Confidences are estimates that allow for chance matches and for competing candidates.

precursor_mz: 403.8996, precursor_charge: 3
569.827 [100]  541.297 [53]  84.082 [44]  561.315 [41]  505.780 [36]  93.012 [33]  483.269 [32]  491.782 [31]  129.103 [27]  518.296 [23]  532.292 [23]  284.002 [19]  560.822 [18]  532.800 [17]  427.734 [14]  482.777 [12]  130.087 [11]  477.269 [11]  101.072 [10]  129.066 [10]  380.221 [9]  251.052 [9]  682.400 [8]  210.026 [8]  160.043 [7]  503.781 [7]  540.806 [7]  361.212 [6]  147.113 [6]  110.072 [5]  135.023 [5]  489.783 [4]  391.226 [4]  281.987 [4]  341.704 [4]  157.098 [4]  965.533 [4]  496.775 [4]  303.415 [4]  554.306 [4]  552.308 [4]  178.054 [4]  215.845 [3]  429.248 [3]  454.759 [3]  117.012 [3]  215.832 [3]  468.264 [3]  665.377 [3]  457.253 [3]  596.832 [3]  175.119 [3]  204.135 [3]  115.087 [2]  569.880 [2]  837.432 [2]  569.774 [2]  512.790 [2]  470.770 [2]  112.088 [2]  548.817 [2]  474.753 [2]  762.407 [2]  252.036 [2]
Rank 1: AGVGSRPRPAGGK (prob. 99%)
Modifications: none | Calculated monoisotopic mass: 1208.6738 Da | Share of listed intensity explained: 60% | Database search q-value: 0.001 | Organism: Candidatus Nitrospira
Interpreted peaks: 84.082 [Imm-K-NH3]; 101.072 [a2+]; 112.088 [Imm-R-NH3]; 129.066 [b2+]; 129.103 [y1-H2O+]; 130.087 [y1-NH3+]; 147.113 [y1+]; 157.098 [GV internal]; 204.135 [y2+]; 341.704 [y7++]; 361.212 [y11+++]; 380.221 [y12+++]; 391.226 [b8++]; 429.248 [y5+]; 454.759 [y9-NH3++]; 482.777 [y10-H2O++]; 483.269 [y10-NH3++]; 491.782 [y10++]; 503.781 [b11++]; 532.292 [b12++]; 532.800 [y11-NH3++]; 560.822 [y12-H2O++]; 561.315 [y12-NH3++]; 569.827 [y12++]; 665.377 [y7-NH3+]; 682.400 [y7+]; 965.533 [y10-NH3+]

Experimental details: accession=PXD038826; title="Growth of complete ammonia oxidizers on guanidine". The sample under study is from Candidatus Nitrospira inopinata. The enzyme used for digestion was trypsin. Measured on Q Exactive HF (HCD).